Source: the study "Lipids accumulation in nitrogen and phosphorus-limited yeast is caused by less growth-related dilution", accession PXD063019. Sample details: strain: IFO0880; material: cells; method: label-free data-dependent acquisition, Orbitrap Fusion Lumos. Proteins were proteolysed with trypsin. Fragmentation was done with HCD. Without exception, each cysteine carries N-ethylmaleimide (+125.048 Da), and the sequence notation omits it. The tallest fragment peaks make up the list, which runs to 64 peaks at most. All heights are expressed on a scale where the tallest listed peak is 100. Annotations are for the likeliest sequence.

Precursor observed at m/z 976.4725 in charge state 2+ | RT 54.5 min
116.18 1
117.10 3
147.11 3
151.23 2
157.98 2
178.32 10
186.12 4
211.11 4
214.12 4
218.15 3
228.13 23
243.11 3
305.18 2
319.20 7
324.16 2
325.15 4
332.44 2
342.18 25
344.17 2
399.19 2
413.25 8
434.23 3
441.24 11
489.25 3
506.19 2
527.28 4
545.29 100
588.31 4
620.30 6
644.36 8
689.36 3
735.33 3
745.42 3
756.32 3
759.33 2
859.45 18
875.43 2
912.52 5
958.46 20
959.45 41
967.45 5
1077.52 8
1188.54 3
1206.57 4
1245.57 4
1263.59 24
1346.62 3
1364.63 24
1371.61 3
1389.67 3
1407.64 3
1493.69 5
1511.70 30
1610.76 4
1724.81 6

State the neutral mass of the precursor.
M = (m/z − 1.00728) × 2 = 1950.930 Da.

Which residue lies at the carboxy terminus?
Lysine, K.

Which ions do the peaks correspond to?
ion	m/z
y1	147.11
int(NV-CO)	186.12
b2-NH3	211.11
int(NV)	214.12
y2	218.15
b2	228.13
int(QN)	243.11
y3	319.20
b3-H2O	324.16
b3-NH3	325.15
b3	342.18
int(PETA)	399.19
a4	413.25
b4	441.24
y5-H2O	527.28
y5	545.29
b5	588.31
y6	644.36
b6	689.36
y7	745.42
y8	859.45
b8	875.43
y9	1077.52
y10-H2O	1188.54
y10	1206.57
y11-H2O	1245.57
y11	1263.59
y12-H2O	1346.62
y12	1364.63
b12	1407.64
y13-H2O	1493.69
y13	1511.70
y14	1610.76
y15	1724.81

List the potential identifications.
1. VQNVFTGEW(diox)NTVPETAK - 90%

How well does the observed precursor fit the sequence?
The calculated m/z is 976.4734, so the error is -1.0 ppm.

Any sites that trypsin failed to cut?
Missed sites: 0.

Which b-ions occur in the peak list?
b2, b3, b4, b5, b6, b8 and b12.

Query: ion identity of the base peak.
Ion y5 is the peak at m/z 545.29: the last 5 residues (PETAK), charge 1+.